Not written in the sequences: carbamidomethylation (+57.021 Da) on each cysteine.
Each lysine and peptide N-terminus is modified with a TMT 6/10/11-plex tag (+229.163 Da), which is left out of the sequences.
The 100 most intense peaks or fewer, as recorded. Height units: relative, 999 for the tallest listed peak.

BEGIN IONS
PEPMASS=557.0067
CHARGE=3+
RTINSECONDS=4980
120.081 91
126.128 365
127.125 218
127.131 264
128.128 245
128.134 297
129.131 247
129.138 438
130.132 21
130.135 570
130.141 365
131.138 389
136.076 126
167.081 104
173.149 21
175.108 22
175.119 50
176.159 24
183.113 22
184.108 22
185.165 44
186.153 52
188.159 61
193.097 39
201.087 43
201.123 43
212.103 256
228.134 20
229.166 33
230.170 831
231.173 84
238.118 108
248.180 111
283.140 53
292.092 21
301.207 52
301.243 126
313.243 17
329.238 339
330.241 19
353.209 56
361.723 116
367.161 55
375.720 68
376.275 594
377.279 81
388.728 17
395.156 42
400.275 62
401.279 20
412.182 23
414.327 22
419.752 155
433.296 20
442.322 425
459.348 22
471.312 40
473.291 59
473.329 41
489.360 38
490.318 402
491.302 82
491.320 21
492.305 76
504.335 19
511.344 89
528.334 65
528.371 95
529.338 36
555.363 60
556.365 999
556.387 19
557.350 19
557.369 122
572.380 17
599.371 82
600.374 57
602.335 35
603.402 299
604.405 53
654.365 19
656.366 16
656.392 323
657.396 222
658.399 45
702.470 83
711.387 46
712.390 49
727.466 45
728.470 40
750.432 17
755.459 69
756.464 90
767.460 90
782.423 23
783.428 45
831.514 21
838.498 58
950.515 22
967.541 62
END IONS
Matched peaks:
* 376.275 = y1 +K
* 490.318 = y2 +N
* 603.402 = y3 +L
* 702.470 = y4 +V
* 831.514 = y5 +E
* 329.238 = b1 +V
* 442.322 = b2 +L
* 767.460 = b5 +NPN
* 838.498 = b6 +A
* 967.541 = b7 +E
* 473.291 = y2-17
* 750.432 = b5-17
* 950.515 = b7-17
* 301.243 = a1
* 414.327 = a2
* 528.371 = a3
* 283.140 = int. PNA
* 412.182 = int. PNAE
* 230.170 = tag ion
* 126.128 = reporter
* 127.125 = reporter
* 127.131 = reporter
* 128.128 = reporter
* 128.134 = reporter
* 129.131 = reporter
* 129.138 = reporter
* 130.132 = reporter
* 130.135 = reporter
* 130.141 = reporter
* 131.138 = reporter
* 231.173 = tag ion isotope
* 330.241 = b1 isotope
* 377.279 = y1 isotope
* 491.320 = y2 isotope
* 604.405 = y3 isotope
Best candidate: VLNPNAEVLNK
Estimated confidence: secure
Chemical formula: C69[13C]8H131N17[15N]2O21 | Error: +0.4 ppm | Explained intensity: 60% | Bonds covered: 8 of 10 | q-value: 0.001 | Observed mass: 1667.998 Da

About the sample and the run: Proteolysis was carried out with trypsin. Acquisition: HCD on Q Exactive.